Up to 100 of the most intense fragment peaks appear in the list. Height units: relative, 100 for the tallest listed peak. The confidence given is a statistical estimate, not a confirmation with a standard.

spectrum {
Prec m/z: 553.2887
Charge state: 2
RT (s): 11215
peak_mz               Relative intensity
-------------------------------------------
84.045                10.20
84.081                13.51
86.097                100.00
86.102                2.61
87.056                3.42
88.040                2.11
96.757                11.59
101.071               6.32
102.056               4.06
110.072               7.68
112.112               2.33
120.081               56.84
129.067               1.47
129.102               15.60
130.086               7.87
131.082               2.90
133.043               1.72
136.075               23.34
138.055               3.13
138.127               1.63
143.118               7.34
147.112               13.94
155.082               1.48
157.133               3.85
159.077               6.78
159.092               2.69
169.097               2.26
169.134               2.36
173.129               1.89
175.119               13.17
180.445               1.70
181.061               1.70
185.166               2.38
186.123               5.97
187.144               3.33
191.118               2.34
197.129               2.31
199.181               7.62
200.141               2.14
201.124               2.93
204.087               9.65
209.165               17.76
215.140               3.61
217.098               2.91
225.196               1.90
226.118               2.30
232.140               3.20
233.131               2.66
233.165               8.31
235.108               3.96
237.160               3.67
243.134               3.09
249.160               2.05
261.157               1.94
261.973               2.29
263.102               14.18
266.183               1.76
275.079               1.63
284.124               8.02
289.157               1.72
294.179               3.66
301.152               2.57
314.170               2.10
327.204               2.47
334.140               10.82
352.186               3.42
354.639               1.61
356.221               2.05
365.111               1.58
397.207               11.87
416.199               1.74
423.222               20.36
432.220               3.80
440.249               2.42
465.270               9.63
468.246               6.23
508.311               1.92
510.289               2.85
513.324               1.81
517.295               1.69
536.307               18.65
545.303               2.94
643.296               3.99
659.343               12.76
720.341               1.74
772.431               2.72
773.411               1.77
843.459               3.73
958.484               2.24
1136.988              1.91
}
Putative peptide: FDALNLAEGR (highly likely)
Mass error: +5.9 ppm
Intensity explained: 41%
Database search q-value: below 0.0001
Protein match: CBS domain-containing protein (TRIADDRAFT_50086, B3RT71)
Matched peaks:
84.05 → immonium E-18
86.10 → immonium L/I
87.06 → immonium N
88.04 → immonium D
102.06 → immonium E
120.08 → immonium F
175.12 → y(1)
232.14 → y(2)
235.11 → a(2)
263.10 → b(2)
314.17 → internal LAE
334.14 → b(3)
432.22 → y(4)
545.30 → y(5)
659.34 → y(6)
772.43 → y(7)
843.46 → y(8)
958.48 → y(9)

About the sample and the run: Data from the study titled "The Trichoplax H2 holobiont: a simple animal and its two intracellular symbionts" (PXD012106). The sample is from Trichoplax sp. H2. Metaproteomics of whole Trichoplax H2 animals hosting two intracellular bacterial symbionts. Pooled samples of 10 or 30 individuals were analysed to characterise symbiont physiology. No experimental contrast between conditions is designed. Conditions of this sample: material: whole animals. The peptides result from digestion with trypsin. Fragment spectra were generated by HCD and measured on Q Exactive.